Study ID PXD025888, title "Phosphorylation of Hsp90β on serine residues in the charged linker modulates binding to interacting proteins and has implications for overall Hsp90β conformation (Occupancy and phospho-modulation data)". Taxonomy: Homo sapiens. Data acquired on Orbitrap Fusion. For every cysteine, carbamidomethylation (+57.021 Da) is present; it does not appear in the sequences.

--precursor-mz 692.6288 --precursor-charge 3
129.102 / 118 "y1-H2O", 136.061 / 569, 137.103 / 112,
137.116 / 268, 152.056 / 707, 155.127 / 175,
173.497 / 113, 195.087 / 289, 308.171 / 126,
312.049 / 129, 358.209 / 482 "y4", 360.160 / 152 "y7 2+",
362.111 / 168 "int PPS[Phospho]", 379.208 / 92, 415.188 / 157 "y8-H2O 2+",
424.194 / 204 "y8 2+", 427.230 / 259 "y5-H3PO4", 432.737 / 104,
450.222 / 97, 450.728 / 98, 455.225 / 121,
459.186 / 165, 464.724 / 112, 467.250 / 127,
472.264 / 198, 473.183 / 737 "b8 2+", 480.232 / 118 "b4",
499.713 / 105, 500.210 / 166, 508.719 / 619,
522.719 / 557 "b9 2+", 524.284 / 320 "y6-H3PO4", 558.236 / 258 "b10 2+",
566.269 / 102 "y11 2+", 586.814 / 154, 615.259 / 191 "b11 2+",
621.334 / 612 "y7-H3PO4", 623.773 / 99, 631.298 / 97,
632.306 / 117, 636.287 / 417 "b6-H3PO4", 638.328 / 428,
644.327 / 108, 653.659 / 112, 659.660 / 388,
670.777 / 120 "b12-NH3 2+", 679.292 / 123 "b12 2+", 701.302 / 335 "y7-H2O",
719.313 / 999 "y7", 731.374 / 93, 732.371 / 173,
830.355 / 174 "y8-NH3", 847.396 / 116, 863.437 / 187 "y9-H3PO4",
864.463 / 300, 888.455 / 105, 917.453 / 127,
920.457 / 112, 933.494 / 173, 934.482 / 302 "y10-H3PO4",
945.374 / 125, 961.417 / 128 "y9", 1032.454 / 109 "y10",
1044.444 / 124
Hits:
1. ADHRSS[Phospho]PNVANQPPS[Phospho]PGGK: 0.70
2. ADHRS[Phospho]SPNVANQPPS[Phospho]PGGK: 0.30
Protein's organism: Homo sapiens